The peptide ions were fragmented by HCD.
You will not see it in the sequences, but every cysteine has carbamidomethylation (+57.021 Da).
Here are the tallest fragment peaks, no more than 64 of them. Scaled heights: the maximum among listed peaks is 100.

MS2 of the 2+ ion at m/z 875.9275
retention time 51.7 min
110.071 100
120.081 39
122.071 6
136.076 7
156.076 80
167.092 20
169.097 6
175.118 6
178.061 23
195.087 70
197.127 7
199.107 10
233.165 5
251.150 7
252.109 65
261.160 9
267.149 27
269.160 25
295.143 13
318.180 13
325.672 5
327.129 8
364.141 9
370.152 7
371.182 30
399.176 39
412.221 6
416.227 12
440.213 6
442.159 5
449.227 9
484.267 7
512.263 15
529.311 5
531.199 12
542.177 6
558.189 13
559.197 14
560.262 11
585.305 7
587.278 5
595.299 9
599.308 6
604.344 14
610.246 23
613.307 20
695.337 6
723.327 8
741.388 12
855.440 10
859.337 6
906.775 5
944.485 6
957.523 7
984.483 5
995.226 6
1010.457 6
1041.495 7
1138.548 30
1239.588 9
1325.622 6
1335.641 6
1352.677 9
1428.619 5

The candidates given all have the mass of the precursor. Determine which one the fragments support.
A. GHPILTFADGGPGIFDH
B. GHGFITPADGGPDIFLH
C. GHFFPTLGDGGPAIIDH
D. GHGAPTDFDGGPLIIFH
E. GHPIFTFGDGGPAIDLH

GHGFITPADGGPDIFLH (B). Series b and y, matched ions: 2 for A, 17 for B, 2 for C, 6 for D and 3 for E.

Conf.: confident, 99%
Annotated peaks: 110.071 = immonium H, 156.076 = y1, 195.087 = b2, 252.109 = b3, 120.081 = immonium F, 399.176 = b4, 371.182 = a4, 1138.548 = y11, 269.160 = y2, 167.092 = a2, 613.307 = b6, 512.263 = b5, 318.180 = internal GFI, 416.227 = y3, 741.388 = y6, 199.107 = internal TP, 855.440 = y8, 261.160 = internal FI, 595.299 = b6-H2O, 1239.588 = y12, 1352.677 = y13, 327.129 = internal DGGP, 484.267 = a5, 251.150 = y2-H2O, 1041.495 = y10, 1010.457 = b11, 1335.641 = b14, 169.097 = internal PA, 233.165 = internal FI-CO, 529.311 = y4